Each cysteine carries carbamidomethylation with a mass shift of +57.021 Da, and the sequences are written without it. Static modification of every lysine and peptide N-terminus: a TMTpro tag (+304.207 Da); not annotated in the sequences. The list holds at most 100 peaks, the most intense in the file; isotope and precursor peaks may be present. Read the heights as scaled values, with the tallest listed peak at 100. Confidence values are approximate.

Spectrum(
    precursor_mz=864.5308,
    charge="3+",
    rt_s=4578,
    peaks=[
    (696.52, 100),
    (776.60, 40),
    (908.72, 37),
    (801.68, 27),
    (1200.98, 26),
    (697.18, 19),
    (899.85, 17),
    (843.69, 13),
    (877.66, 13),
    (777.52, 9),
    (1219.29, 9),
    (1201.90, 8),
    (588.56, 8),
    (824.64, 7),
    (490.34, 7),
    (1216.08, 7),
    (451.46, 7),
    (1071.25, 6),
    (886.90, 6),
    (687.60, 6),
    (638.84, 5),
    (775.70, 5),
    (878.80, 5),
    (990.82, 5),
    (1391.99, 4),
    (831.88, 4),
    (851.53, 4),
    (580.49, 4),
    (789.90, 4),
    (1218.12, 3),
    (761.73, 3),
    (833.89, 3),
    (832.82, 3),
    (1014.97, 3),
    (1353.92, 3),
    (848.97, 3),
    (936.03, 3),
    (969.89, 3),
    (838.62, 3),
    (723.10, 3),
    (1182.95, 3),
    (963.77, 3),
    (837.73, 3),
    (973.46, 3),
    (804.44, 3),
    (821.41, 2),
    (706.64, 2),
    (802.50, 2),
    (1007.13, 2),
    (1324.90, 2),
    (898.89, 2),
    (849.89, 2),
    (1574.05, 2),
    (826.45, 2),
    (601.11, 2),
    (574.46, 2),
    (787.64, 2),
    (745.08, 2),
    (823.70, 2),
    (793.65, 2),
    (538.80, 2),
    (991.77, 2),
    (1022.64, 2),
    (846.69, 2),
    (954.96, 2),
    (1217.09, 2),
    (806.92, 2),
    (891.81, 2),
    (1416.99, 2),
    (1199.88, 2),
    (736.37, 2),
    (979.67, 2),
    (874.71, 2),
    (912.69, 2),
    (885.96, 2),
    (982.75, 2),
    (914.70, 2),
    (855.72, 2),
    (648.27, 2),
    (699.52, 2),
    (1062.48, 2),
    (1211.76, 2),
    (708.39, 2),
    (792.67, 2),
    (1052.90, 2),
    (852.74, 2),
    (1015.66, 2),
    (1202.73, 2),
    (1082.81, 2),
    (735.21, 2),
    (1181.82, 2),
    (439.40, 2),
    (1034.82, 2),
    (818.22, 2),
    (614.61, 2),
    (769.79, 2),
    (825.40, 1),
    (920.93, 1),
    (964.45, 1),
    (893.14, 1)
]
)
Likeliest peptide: NKQPVTDPLLTPVEK [0.99]
Modifications: only the fixed ones; Precursor mass error: +7.3 ppm; Share of listed intensity explained: 58%; Backbone bonds with an ion: 8 of 14; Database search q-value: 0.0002; Source protein: U3 small nucleolar RNA-associated protein 14 homolog A (UTP14A, Q9BVJ6); Species: Homo sapiens; Measured neutral mass: 2590.571 Da
Peaks accounted for:
| m/z | ion |
|---|---|
| 696.52 | b7^2+ |
| 776.60 | y4 |
| 908.72 | b11^2+ |
| 801.68 | b9^2+ |
| 1200.98 | y8 |
| 899.85 | b11-18^2+ |
| 877.66 | y5 |
| 777.52 | y4 iso1 |
| 1201.90 | y8 iso1 |
| 588.56 | b5^2+ |
| 451.46 | y1 |
| 1071.25 | b14^2+ |
| 878.80 | y5 iso1 |
| 990.82 | y6 |
| 1391.99 | b7 |
| 580.49 | y2 |
| 601.11 | y8^2+ |
| 745.08 | b8^2+ |
| 823.70 | a2 |
| 991.77 | y6 iso1 |
| 1416.99 | y10 |

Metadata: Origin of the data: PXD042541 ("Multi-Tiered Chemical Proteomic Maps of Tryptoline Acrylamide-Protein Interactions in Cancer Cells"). The biological material was derived from Homo sapiens. The sample: strain: Ramos; material: cells. The digesting enzyme was trypsin. These are CID spectra. Expect fragment mass errors of up to 0.5 m/z.